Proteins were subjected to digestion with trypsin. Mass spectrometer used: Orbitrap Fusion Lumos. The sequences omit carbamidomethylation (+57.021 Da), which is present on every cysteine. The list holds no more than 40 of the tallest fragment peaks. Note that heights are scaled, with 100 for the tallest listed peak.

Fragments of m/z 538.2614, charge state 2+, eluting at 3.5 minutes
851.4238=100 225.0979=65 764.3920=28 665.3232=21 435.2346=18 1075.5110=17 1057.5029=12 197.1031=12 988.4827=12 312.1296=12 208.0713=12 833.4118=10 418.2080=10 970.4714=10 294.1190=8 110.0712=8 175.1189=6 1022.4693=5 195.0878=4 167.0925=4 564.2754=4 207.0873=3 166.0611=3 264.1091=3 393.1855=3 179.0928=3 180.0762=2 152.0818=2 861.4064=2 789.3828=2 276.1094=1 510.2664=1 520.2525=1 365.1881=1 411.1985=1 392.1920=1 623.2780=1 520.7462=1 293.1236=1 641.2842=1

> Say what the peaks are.
y1+ at 175.1189, y3+ at 435.2346, y4+ at 564.2754, y5+ at 665.3232, y6+ at 764.3920, y7+ at 851.4238, y8+ at 988.4827, b2+ at 225.0979, b3+ at 312.1296, b4+ at 411.1985, b6+ at 641.2842, y3-NH3+ at 418.2080, y7-H2O+ at 833.4118, y8-H2O+ at 970.4714, b2-H2O+ at 207.0873, b3-H2O+ at 294.1190, b4-H2O+ at 393.1855, b6-H2O+ at 623.2780, a2+ at 197.1031, prec+ at 1075.5110, immonium H at 110.0712

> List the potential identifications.
SHSVTEPYR - 99%

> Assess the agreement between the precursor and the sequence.
m/z (calc) = 538.2620; error = -1.1 ppm.

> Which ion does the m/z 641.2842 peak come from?
Assignment for m/z 641.2842: b6+, i.e. the first 6 residues (SHSVTE), charge 1+.